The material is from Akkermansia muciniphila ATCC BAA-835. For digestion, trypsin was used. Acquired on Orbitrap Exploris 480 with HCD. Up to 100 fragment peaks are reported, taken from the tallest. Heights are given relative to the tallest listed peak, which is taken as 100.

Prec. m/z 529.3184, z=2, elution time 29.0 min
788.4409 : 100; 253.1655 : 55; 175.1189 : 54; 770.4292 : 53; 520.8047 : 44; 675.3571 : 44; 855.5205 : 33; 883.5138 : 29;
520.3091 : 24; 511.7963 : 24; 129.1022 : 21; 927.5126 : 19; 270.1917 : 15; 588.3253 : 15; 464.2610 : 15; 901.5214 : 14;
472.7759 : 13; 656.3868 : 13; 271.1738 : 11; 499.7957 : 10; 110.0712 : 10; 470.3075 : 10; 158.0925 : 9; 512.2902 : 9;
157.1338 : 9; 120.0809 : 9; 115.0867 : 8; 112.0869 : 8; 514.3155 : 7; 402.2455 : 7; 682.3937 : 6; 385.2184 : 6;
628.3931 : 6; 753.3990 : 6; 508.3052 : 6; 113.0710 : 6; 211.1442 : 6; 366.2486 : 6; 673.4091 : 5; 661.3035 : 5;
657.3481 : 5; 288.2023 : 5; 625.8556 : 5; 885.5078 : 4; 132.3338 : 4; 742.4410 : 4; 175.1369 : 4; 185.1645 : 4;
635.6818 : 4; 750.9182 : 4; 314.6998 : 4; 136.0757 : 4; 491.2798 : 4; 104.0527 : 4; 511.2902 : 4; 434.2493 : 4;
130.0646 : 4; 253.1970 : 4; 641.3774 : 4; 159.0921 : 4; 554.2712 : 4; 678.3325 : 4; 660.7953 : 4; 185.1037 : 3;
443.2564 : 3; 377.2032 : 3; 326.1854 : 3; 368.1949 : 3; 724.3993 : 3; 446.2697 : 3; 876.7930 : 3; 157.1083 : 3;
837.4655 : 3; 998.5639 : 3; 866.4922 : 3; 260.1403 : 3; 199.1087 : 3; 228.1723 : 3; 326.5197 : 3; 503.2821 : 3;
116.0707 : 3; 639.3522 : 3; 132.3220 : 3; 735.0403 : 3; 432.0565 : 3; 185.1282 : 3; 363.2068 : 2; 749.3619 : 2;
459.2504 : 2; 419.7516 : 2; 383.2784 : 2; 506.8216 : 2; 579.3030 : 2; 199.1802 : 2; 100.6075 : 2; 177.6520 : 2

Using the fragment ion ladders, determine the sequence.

The precursor, m/z 529.3184 with charge state 2+, has neutral mass 1056.622 Da.

Reading from the C-terminal end, the y series starts at water plus a proton (19.018):
y1 175.1189: +156.1011 = R
y2 288.2023: +113.0834 = L/I
y3 402.2455: +114.0432 = N
y4 588.3253: +186.0798 = W
y5 675.3571: +87.0318 = S
y6 788.4409: +113.0838 = L/I
Last y ion to MH+: 269.19 = a gap that could be L/I + R

Here is the b series, read from the N-terminus and starting from a proton (1.007):
b2 270.1917: +269.1844 = a gap that could be L/I + R
b3 383.2784: +113.0867 = L/I
b4 470.3075: +87.0291 = S
b5 656.3868: +186.0793 = W
b6 770.4292: +114.0424 = N
b7 883.5138: +113.0846 = L/I
Subtracting water and the last b ion from MH+: 156.11 = R

The steps fix [gap 269.1844]LSWNLR, where a mass stands for residues that they leave open. Read L as L or I.

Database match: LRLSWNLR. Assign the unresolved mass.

269.1844: LR, 269.185 by calculation
The peptide's calculated mass is 1056.619 Da.

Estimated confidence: 0.99
Fragment assignments:
mz,ion
112.0869,imm R-NH3
157.1083,y1-H2O
158.0925,y1-NH3
159.0921,imm W
175.1189,y1
253.1655,b2-NH3
270.1917,b2
271.1738,y2-NH3
288.2023,y2
366.2486,b3-NH3
377.2032,b6-NH3²⁺
383.2784,b3
385.2184,y3-NH3
402.2455,y3
464.2610,y7-NH3²⁺
470.3075,b4
472.7759,y7²⁺
520.3091,prec-H2O²⁺
520.8047,prec-NH3²⁺
588.3253,y4
628.3931,a5
656.3868,b5
657.3481,y5-H2O
675.3571,y5
753.3990,b6-NH3
770.4292,b6
788.4409,y6
855.5205,a7
866.4922,b7-NH3
883.5138,b7
927.5126,y7-NH3